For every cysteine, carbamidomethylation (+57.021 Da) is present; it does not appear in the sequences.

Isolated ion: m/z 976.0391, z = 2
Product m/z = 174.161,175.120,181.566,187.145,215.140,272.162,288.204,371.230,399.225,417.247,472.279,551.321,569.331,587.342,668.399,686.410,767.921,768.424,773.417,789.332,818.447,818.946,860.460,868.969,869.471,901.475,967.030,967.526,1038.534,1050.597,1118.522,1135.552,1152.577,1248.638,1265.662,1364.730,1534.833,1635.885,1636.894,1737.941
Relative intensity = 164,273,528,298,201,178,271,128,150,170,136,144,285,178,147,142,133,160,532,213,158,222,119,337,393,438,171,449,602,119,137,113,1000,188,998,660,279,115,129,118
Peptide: TLTTK(ac)VLNHQGK(ac)EEIR - 90%
Calculated mass: 1950.0534 Da; Explained intensity: 88%; Backbone bonds with an ion: 11 of 15; Taxon: Saccharomyces cerevisiae; Precursor neutral mass: 1950.064 Da; Residues the ladder does not order: T1-L2, T4-K5, G11-E13
Peak identities:
y1: 175.120
a2: 187.145
b2: 215.140
internal-TK(ac): 272.162
y2: 288.204
internal-TK(ac)V: 371.230
b4-H2O: 399.225
y3: 417.247
internal-TTK(ac)V: 472.279
b5-H2O: 569.331
b5: 587.342
b6-H2O: 668.399
b6: 686.410
b13++: 767.921
b13++ 13C: 768.424
y6: 773.417
y13++: 818.447
y13++ 13C: 818.946
y14-NH3++: 860.460
y14++: 868.969
y14++ 13C: 869.471
y7: 901.475
prec-H2O++: 967.030
prec-NH3++: 967.526
y8: 1038.534
b9: 1050.597
y9-NH3: 1135.552
y9: 1152.577
y10-NH3: 1248.638
y10: 1265.662
y11: 1364.730
b13: 1534.833
y13: 1635.885
y13 13C: 1636.894

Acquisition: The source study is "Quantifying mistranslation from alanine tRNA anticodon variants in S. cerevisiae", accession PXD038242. In terms of species, the sample is from Saccharomyces cerevisiae. The sample: material: cells; medium: medium lacking leucine and uracil. The protease used was trypsin. Acquisition details: instrument Orbitrap Eclipse, fragmentation HCD.